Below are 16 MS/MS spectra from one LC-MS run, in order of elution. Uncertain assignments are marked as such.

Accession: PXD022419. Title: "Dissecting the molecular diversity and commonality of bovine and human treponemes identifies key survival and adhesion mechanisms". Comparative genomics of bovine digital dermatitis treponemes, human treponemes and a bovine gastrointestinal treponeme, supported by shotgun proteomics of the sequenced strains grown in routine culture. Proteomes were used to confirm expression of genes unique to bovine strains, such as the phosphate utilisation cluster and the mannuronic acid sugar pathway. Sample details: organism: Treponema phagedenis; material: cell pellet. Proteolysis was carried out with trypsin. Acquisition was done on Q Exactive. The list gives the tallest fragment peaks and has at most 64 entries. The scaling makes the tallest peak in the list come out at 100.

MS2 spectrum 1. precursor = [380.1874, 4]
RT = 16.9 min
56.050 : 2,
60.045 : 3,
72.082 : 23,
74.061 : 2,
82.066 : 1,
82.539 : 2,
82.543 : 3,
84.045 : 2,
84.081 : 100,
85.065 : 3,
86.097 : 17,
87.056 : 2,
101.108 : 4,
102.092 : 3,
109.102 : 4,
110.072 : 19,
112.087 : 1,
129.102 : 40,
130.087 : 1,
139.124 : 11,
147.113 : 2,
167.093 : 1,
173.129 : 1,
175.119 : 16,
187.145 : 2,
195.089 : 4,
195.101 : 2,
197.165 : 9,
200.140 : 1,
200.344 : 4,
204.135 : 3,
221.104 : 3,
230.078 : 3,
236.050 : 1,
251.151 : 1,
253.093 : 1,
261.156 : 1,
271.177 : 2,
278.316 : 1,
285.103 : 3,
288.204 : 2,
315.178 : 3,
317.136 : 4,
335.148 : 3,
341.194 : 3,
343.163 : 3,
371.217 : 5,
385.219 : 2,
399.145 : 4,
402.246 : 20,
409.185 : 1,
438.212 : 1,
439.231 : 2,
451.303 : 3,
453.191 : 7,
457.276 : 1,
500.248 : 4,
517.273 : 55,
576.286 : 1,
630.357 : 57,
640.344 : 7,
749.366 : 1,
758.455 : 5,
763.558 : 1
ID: HM[Oxidation]NVGTIGHVDHGK
Match probability: 55%
Marked peaks:
- immonium K-NH3, 84.081
- y1-H2O, 129.102
- immonium V, 72.082
- immonium H, 110.072
- immonium L/I, 86.097
- b3, 399.145
- immonium K, 101.108
- b2-CH4SO, 221.104
- y3, 341.194
- y2, 204.135
- b3-CH4SO, 335.148
- b2, 285.103
- y1, 147.113
- immonium N, 87.056
- y1++, 74.061
- y7, 749.366
- y1-NH3, 130.087
- y4-H2O, 438.212

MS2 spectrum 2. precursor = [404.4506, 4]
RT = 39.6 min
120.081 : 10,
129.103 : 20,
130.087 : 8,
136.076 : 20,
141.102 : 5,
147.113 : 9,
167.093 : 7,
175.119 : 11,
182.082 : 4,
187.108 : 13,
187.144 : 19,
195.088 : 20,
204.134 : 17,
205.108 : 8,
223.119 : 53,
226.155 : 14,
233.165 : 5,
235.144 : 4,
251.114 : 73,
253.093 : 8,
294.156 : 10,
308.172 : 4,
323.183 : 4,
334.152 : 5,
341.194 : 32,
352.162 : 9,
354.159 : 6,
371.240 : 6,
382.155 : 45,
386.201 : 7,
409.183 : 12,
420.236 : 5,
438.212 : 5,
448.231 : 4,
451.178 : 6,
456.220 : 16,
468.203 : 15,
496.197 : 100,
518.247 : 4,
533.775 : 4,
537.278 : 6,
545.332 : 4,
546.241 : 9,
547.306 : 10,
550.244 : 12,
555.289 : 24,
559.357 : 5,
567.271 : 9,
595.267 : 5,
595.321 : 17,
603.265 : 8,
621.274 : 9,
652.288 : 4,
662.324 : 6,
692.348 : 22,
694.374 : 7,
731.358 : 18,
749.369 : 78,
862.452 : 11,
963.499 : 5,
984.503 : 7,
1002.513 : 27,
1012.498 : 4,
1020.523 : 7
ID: PH[Oxidation]MNVGTIGHVDHGK
Match probability: 45%
Close rivals: PHM[Oxidation]NVGTIGHVDHGK 40%; P[Oxidation]HMNVGTIGHVDHGK 15%
The site of the modification is ambiguous.
Marked peaks under the best match:
- b4, 496.197
- y7, 749.369
- b2, 251.114
- a2, 223.119
- b3, 382.155
- y3, 341.194
- y10-H2O, 1002.513
- y5, 555.289
- y6, 692.348
- y1-H2O, 129.103
- internal GH, 195.088
- y7-H2O, 731.358
- y2, 204.134
- y4, 456.220
- a4, 468.203
- y2-NH3, 187.108
- internal GHVD, 409.183
- y8, 862.452
- internal GHV, 294.156
- y1, 147.113
- internal HVD, 352.162
- a5, 567.271
- internal DH, 253.093
- y1-NH3, 130.087
- internal GH-CO, 167.093
- y10, 1020.523
- a3, 354.159
- y5-H2O, 537.278
- y9, 963.499
- b5, 595.267
- y4-H2O, 438.212
- internal IGH, 308.172
- y3-H2O, 323.183
- b6, 652.288

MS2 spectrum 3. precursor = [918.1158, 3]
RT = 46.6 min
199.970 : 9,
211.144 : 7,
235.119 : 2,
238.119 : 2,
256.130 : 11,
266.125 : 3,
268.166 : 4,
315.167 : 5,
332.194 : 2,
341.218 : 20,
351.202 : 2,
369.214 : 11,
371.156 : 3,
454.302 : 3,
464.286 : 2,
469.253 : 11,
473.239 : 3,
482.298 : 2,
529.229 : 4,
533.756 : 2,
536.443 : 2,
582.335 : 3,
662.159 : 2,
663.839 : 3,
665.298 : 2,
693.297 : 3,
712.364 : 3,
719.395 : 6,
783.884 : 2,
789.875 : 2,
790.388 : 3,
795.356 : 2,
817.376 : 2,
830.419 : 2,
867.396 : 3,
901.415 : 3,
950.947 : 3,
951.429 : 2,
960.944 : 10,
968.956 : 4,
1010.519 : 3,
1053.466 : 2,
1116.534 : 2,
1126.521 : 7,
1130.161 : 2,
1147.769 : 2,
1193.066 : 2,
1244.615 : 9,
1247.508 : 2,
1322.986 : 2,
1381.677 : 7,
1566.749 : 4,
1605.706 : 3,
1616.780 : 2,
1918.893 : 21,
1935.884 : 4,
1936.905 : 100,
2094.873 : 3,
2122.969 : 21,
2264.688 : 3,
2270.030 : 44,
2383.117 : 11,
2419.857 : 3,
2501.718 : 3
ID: TGPIIFGEPGTN[Deamidated]GQHSFYQHLHQGK via the M+1 peak
Match probability: 90%
Marked peaks:
- y17, 1936.905
- y20, 2270.030
- y19, 2122.969
- y17-H2O, 1918.893
- a4, 341.218
- b4, 369.214
- y21, 2383.117
- b3, 256.130
- y4, 469.253
- y10, 1244.615
- internal PI, 211.144
- y11, 1381.677
- y20-H2O++, 1126.521
- y6, 719.395
- y3-NH3, 315.167
- y17++, 968.956
- internal GPI, 268.166
- y13, 1566.749
- y5, 582.335
- y8, 1010.519
- a5, 454.302
- internal PGTN[Deamidated], 371.156
- internal QH, 266.125
- y13++, 783.884
- b5, 482.298
- y19-NH3++, 1053.466
- y3, 332.194
- b4-H2O, 351.202
- b3-H2O, 238.119
- y7-NH3, 830.419
- b5-H2O, 464.286

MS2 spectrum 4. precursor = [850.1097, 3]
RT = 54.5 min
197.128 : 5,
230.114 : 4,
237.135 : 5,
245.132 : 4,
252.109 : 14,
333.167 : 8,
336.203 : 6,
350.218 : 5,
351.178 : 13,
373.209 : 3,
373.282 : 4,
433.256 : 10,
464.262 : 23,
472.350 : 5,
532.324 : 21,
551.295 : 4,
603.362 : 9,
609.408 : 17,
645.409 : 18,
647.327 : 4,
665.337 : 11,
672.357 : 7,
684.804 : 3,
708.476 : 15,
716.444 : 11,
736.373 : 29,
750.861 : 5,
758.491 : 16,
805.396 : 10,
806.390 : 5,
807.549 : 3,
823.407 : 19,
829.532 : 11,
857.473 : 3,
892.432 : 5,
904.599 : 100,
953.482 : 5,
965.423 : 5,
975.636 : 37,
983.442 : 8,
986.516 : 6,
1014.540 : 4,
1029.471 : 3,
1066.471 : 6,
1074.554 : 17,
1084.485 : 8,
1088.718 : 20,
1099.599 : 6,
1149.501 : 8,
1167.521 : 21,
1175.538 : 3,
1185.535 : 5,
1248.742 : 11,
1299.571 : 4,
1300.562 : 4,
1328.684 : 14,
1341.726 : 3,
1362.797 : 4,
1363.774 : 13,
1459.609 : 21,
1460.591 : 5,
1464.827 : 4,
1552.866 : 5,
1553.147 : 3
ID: HNVISNASC[Carbamidomethyl]TTN[Deamidated]C[Carbamidomethyl]LAPVVHVILK
Match probability: 75%
Close rivals: HNVISNASC[Carbamidomethyl]TTNC[Carbamidomethyl]LAPVVHVILK via the M+1 peak 25%
Deamidation and a 13C precursor both add about 1 Da.
Marked peaks under the best match:
- y8, 904.599
- y9, 975.636
- b7, 736.373
- b4, 464.262
- internal PVVHV, 532.324
- b11-H2O, 1167.521
- y10, 1088.718
- b8, 823.407
- internal PVVHVI, 645.409
- y5, 609.408
- y6, 708.476
- b2, 252.109
- b3, 351.178
- y12, 1363.774
- y11, 1248.742
- b6, 665.337
- internal PVVH, 433.256
- b8-H2O, 805.396
- b9, 983.442
- b10, 1084.485
- internal VVH, 336.203
- b10-H2O, 1066.471
- y4, 472.350
- b9-H2O, 965.423
- internal HVI, 350.218
- internal PV, 197.128
- b11, 1185.535
- b13, 1460.591
- internal VH, 237.135
- y3, 373.282
- y13, 1464.827
- b12, 1300.562
- b5, 551.295
- b6-H2O, 647.327
- y7, 807.549

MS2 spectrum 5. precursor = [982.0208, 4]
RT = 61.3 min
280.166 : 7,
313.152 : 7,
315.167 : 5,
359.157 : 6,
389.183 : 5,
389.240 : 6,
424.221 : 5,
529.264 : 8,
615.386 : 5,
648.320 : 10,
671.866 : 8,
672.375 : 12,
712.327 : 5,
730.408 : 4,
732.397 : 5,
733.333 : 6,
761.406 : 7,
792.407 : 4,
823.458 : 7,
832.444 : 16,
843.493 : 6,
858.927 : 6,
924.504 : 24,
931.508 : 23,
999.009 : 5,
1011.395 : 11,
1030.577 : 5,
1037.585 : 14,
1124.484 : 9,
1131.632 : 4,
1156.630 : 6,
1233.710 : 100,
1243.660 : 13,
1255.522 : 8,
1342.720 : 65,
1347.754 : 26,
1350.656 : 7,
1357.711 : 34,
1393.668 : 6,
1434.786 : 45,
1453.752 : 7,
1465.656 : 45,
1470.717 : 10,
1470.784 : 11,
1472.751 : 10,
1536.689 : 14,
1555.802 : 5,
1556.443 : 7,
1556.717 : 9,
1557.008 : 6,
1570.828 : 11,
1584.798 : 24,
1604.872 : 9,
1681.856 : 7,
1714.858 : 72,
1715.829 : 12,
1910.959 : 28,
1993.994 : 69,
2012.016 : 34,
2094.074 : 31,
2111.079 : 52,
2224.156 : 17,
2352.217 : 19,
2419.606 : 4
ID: KIGMTQVFNEQGHLMPVTVIQVEPNTVVALKDEEK via the M+3 peak
Match probability: 90%
Marked peaks:
- b15, 1714.858
- b18-H2O, 1993.994
- y12, 1342.720
- b19, 2111.079
- b18, 2012.016
- b19-NH3, 2094.074
- b17, 1910.959
- y8, 931.508
- b21, 2352.217
- b20, 2224.156
- y7, 832.444
- y14, 1570.828
- b13, 1470.717
- y5, 648.320
- y12++, 671.866
- y13-H2O, 1453.752
- y6, 761.406
- y15-NH3, 1681.856
- internal PNT, 313.152
- y9, 1030.577
- internal NTV, 315.167
- y10, 1131.632
- b14++, 792.407

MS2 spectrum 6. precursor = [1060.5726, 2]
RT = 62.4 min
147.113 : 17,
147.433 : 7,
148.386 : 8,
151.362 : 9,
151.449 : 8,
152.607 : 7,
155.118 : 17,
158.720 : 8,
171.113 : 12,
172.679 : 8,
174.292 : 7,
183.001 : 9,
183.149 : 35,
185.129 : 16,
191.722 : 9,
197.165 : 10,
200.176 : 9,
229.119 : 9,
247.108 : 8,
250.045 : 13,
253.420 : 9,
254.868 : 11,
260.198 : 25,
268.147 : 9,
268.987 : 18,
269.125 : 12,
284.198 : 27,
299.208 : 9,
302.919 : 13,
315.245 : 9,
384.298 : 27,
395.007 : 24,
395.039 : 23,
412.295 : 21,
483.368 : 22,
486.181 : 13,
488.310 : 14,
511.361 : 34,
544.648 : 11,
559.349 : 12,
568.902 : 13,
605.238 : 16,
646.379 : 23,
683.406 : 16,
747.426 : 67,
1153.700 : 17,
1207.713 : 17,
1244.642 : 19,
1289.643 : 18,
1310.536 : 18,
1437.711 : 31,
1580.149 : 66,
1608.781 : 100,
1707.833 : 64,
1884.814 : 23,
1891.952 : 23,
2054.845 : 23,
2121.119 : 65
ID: KVALVGDFNNWQTSADLLK via the M+1 peak
Match probability: 90%
Marked peaks:
- y14, 1608.781
- y7, 747.426
- y15, 1707.833
- b5, 511.361
- internal VAL, 284.198
- a4, 384.298
- y2, 260.198
- y17, 1891.952
- y6, 646.379
- a5, 483.368
- b4, 412.295
- b11, 1244.642
- y11, 1289.643
- y1, 147.113
- b7, 683.406
- y4, 488.310
- y5, 559.349
- a2, 200.176
- b3, 299.208

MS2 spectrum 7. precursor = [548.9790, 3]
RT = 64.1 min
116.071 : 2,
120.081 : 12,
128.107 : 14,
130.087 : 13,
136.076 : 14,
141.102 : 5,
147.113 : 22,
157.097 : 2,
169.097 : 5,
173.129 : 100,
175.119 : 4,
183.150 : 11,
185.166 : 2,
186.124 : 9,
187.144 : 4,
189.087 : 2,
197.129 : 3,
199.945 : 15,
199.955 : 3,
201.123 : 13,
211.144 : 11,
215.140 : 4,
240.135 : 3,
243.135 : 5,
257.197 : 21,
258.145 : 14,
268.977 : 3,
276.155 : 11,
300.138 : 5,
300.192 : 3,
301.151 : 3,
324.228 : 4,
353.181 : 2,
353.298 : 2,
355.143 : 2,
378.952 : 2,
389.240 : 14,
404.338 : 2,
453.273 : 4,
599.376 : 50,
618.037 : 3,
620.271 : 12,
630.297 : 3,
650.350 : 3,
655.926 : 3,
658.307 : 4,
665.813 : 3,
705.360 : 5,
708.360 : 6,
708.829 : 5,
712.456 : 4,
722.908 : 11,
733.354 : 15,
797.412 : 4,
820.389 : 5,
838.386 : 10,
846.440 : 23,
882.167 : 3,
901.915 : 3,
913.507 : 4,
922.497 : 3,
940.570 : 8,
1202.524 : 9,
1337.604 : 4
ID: SISTMK[Carbamidomethyl]DLLPLLEK
Match probability: 70%
Close rivals: SISTM[Carbamidomethyl]KDLLPLLEK 5%
The site of the modification is ambiguous.
Marked peaks under the best match:
- a2, 173.129
- y5, 599.376
- y1, 147.113
- y2-H2O, 258.145
- y3, 389.240
- y1-NH3, 130.087
- b2, 201.123
- internal LP, 211.144
- y2, 276.155
- y12++, 722.908
- internal LP-CO, 183.150
- y8, 940.570
- b6, 705.360
- internal LE, 243.135
- b7, 820.389
- internal PLLE, 453.273
- internal LLP, 324.228
- internal LE-CO, 215.140
- y6, 712.456
- y5++, 300.192
- internal K[Carbamidomethyl]D, 301.151
- internal ST, 189.087
- b6++, 353.181

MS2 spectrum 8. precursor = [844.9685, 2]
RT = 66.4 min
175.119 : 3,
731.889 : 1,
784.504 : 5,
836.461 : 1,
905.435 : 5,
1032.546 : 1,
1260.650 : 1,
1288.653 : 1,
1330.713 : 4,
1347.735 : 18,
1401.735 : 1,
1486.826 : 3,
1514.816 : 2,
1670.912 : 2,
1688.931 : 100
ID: LLDQGIAGDNVGLLLR with a sodium ion in place of a proton (+21.982 Da); the site is not settled
Match probability: 40%
Marked peaks:
- p, 1688.931
- b9, 905.435
- y7, 784.504
- y1, 175.119
- a15, 1486.826
- b15, 1514.816
- b13, 1288.653
- b14, 1401.735
- p-NH3++, 836.461
- a13, 1260.650
- y14++, 731.889

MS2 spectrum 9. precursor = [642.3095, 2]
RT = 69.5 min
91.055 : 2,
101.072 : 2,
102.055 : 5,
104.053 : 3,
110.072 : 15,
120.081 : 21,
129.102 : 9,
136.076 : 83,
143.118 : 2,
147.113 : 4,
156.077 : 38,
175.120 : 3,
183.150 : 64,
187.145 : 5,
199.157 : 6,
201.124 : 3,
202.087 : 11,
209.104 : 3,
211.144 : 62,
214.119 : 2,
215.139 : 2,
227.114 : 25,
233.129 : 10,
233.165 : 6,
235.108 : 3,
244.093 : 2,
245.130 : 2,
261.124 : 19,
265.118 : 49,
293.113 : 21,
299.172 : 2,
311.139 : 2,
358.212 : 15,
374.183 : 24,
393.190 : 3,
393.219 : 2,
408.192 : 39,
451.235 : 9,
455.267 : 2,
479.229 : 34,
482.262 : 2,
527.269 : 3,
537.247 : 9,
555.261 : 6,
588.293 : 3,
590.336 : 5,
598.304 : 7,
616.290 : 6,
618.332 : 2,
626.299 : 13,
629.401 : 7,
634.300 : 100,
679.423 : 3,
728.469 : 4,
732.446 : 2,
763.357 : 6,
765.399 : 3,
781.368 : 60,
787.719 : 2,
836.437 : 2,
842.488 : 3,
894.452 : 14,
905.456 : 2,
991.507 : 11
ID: YEPLFPYFAH
Match probability: 99%
Marked peaks:
- y5, 634.300
- immonium Y, 136.076
- internal PL-CO, 183.150
- internal PL, 211.144
- y6, 781.368
- a2, 265.118
- internal FPY, 408.192
- y1, 156.077
- internal PYFA, 479.229
- y2, 227.114
- y3, 374.183
- immonium F, 120.081
- b2, 293.113
- internal PY, 261.124
- internal PLF, 358.212
- immonium H, 110.072
- y7, 894.452
- y8, 991.507
- internal PY-CO, 233.129
- y4, 537.247
- internal FPYF, 555.261
- immonium E, 102.055
- internal PLFPYF, 765.399
- y2-H2O, 209.104
- internal PLFPY, 618.332
- internal YF, 311.139
- internal FP, 245.130
- internal PLFP, 455.267

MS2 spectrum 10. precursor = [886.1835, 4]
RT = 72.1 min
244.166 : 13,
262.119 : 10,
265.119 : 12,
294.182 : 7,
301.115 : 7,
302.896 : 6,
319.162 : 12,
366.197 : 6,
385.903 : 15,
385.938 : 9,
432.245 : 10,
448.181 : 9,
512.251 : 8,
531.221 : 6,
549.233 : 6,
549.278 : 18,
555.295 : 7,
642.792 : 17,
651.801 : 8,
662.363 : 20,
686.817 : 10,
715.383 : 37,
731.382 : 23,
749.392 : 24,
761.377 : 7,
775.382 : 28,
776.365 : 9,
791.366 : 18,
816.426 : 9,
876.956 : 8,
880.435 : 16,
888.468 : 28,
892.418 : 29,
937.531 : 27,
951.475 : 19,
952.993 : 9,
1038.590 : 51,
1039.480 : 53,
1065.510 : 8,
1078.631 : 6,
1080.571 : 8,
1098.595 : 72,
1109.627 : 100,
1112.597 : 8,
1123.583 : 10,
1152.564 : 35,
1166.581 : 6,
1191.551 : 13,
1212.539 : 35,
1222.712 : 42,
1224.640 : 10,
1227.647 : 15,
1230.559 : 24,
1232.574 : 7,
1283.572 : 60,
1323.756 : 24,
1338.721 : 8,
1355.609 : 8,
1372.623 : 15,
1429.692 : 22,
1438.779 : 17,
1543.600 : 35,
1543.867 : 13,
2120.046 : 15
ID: HSGPGILSMANSGPNTN[Deamidated]GSQFFITHVATPWLDGK via the M+2 peak
Match probability: 70%
Close rivals: HSGPGILSMANSGPNTNGSQ[Deamidated]FFITHVATPWLDGK via the M+2 peak 10%; HSGPGILSMANSGPN[Deamidated]TNGSQFFITHVATPWLDGK via the M+2 peak 5%
Marked peaks under the best match:
- y6, 715.383
- b8, 749.392
- b8-H2O, 731.382
- b7, 662.363
- b10, 951.475
- b6, 549.278
- b9, 880.435
- y19, 2120.046
- b13-H2O, 1191.551
- y3, 319.162
- y4, 432.245
- y10, 1123.583
- y11, 1224.640
- y7, 816.426
- internal PWLD, 512.251
- b11, 1065.510
- b8-H2O++, 366.197

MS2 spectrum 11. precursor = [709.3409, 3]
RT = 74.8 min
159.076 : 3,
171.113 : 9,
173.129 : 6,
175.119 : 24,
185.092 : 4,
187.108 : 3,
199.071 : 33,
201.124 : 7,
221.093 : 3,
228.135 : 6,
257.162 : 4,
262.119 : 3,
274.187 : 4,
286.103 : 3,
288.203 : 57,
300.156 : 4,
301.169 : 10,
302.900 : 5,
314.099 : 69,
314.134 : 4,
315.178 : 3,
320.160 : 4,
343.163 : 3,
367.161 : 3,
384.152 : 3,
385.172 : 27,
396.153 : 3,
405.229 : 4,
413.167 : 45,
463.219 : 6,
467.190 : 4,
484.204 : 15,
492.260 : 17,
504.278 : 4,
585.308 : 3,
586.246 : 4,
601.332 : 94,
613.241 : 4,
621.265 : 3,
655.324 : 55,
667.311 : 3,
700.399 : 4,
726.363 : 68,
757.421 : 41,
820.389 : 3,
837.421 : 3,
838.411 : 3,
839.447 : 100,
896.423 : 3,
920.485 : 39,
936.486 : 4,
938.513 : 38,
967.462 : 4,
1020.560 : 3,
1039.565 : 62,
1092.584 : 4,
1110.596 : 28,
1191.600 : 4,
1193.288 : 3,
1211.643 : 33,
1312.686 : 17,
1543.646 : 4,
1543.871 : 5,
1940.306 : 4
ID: TN[Ammonia-loss]DVAGDGTTTATVLAYSMVR
Match probability: 75%
Marked peaks:
- y7, 839.447
- b3, 314.099
- y6, 726.363
- y9, 1039.565
- y5, 655.324
- b4, 413.167
- y8, 938.513
- b2, 199.071
- y11, 1211.643
- y10, 1110.596
- a4, 385.172
- y1, 175.119
- y12, 1312.686
- y4, 492.260
- b5, 484.204
- internal VA, 171.113
- internal TV, 201.124
- internal TV-CO, 173.129
- internal VAG, 228.135
- y3, 405.229
- y2-NH3, 257.162
- y2, 274.187
- y10-H2O, 1092.584
- internal DVAG, 343.163
- internal GT, 159.076
- a3, 286.103

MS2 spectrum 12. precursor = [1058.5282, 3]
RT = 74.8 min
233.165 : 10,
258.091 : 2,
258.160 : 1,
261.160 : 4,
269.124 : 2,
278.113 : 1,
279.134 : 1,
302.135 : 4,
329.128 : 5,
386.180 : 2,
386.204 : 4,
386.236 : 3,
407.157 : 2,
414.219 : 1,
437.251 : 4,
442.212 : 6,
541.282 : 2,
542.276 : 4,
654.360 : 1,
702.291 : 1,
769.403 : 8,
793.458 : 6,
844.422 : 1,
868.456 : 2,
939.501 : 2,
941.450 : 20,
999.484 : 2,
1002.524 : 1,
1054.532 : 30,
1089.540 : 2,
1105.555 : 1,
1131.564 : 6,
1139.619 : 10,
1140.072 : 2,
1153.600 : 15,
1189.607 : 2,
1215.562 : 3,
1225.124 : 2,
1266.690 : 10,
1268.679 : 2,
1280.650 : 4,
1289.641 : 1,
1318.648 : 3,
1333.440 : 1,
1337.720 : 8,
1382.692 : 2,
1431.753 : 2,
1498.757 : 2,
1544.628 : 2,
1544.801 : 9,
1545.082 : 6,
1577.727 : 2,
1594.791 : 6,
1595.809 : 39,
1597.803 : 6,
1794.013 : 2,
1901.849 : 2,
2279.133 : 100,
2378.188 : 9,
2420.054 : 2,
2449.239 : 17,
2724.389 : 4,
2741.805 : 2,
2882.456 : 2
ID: SDVFFQAVPPSIMSALSDTDRDKLDVYR via the M+1 peak
Match probability: 85%
Marked peaks:
- y20, 2279.133
- y13, 1595.809
- y22, 2449.239
- y21, 2378.188
- y6, 793.458
- y20-NH3++, 1131.564
- y3, 437.251
- y24, 2724.389
- y10, 1280.650
- b3, 302.135
- y20++, 1140.072
- y21++, 1189.607
- y22++, 1225.124

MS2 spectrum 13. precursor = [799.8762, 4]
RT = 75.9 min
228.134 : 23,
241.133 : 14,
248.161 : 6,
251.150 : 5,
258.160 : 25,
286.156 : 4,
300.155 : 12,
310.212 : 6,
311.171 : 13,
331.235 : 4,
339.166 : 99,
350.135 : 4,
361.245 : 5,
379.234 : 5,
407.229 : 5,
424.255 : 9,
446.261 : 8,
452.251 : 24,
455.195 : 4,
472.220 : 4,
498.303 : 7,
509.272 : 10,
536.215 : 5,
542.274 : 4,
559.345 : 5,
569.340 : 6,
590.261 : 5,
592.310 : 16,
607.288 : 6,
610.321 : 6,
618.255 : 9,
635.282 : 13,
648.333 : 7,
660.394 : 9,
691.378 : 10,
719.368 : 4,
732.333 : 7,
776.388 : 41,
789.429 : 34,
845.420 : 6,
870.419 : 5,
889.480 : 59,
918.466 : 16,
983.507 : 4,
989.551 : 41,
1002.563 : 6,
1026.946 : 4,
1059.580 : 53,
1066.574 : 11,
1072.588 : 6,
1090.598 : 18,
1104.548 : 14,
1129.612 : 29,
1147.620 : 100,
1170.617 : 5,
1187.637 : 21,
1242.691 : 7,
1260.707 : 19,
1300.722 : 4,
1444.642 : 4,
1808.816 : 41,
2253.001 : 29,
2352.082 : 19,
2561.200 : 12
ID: WVDAYPIVSIEDPLDQNDWEGYAHITK + a sodium ion in place of a proton (+21.982 Da) (site open)
Match probability: 90%
Marked peaks:
- y15, 1808.816
- y7, 789.429
- y19, 2253.001
- a2, 258.160
- y20, 2352.082
- y8, 918.466
- y9, 1104.548
- b5, 635.282
- b6, 732.333
- y4, 498.303
- b7, 845.420
- y2, 248.161
- y5, 569.340
- a5, 607.288
- internal PIV, 310.212
- y3, 361.245
- internal WEGY, 536.215
- b4, 472.220
- b2, 286.156
- internal DAY, 350.135
- y17++, 1026.946
- y12-NH3, 1444.642

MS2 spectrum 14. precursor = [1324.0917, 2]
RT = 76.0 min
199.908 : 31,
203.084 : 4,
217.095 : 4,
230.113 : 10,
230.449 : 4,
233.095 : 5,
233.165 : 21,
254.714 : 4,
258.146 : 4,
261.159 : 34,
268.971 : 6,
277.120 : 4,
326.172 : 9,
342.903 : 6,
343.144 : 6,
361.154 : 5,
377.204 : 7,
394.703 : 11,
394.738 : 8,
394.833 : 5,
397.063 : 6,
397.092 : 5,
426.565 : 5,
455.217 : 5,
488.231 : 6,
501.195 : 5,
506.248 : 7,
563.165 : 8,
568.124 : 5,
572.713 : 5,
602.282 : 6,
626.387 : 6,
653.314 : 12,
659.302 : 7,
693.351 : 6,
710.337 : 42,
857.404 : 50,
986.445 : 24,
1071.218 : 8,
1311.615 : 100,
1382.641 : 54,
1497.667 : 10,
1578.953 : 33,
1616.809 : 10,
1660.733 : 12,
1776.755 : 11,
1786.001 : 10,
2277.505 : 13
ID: IFMTQSYDYDAPLDEFGFETEK via the M+1 peak
Match probability: 98%
Marked peaks:
- y11, 1311.615
- y12, 1382.641
- y7, 857.404
- y6, 710.337
- b2, 261.159
- b8, 986.445
- a2, 233.165
- b14, 1660.733
- y5, 653.314
- internal TQ, 230.113
- y13, 1497.667
- internal PLD, 326.172
- y3, 377.204
- internal PLDEFG, 659.302
- y4, 506.248
- y4-H2O, 488.231
- internal PLDEF, 602.282
- internal MTQ-H2O, 343.144
- internal MT, 233.095
- internal MTQ, 361.154
- internal PLDE, 455.217
- internal EF, 277.120
- y2-H2O, 258.146

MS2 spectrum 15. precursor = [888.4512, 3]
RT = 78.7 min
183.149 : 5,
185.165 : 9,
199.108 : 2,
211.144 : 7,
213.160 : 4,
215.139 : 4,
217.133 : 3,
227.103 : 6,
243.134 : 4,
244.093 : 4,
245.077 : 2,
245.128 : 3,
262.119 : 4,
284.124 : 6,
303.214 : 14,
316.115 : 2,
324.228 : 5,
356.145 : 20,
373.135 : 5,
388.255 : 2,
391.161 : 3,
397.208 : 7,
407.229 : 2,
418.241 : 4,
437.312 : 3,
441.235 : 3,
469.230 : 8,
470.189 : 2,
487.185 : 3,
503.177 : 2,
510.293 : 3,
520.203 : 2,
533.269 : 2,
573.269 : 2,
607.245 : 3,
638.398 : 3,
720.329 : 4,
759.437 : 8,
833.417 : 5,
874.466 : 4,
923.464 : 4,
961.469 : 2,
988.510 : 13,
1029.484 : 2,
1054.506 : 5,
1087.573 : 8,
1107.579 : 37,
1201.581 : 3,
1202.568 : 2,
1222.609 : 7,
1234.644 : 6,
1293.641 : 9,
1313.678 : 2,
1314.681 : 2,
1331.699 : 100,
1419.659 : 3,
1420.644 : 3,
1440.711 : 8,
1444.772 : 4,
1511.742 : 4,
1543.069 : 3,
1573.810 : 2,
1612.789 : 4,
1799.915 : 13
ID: DAPLILLDEATAFADPENEHIIQK
Match probability: 90%
Marked peaks:
- y9, 1107.579
- y11, 1293.641
- y12, 1440.711
- y10, 1222.609
- b4, 397.208
- b3, 284.124
- internal ENE, 373.135
- y15-H2O++, 833.417
- internal PLI, 324.228
- y13, 1511.742
- y14, 1612.789
- internal PENEHI, 720.329
- b5, 510.293
- internal PENEH, 607.245
- internal PLIL, 437.312
- y5, 638.398
- internal PENE, 470.189
- y3, 388.255
- internal DEA, 316.115
Probably co-isolated: LVFNEEMPEEIPFVNDLLDDKR (3+, m/z 888.11): b2 213.160, y2 303.214, y3 418.241, y4 533.269, y6 759.437, y7 874.466, y8 988.510, y9 1087.573, y10 1234.644, y11 1331.699, y12 1444.772, y15 1799.915

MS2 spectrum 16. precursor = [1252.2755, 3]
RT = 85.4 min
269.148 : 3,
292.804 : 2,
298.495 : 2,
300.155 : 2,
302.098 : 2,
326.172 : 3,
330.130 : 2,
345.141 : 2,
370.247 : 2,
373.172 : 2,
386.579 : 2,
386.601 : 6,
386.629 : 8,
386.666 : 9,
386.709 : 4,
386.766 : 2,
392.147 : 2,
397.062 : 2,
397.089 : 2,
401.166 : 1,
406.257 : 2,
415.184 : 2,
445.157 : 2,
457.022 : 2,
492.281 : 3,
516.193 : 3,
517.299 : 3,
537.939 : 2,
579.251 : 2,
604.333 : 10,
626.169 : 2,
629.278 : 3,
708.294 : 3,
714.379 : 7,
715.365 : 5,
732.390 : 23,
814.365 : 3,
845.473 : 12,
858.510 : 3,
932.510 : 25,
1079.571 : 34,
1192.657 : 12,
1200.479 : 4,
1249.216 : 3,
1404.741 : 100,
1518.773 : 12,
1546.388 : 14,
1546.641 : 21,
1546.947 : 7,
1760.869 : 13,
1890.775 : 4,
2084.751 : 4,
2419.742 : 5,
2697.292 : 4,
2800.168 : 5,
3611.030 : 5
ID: IADDVDFEGSVQM[Oxidation]LQDTINQNPDIFSIQSEQLK via the M+1 peak
Match probability: 85%
Marked peaks:
- y12, 1404.741
- y9, 1079.571
- y8, 932.510
- y6, 732.390
- y15, 1760.869
- y7, 845.473
- y10, 1192.657
- y13, 1518.773
- y5, 604.333
- y6-H2O, 714.379
- y6-NH3, 715.365
- y4, 517.299
- internal PDI, 326.172
- b6, 629.278
- internal ADD, 302.098
- internal QDT, 345.141
- b4, 415.184
- internal DDV, 330.130
- internal DDVD, 445.157
- internal DFE, 392.147
- internal EGSV, 373.172
- y3-H2O, 370.247
- b3, 300.155
- internal ADDV, 401.166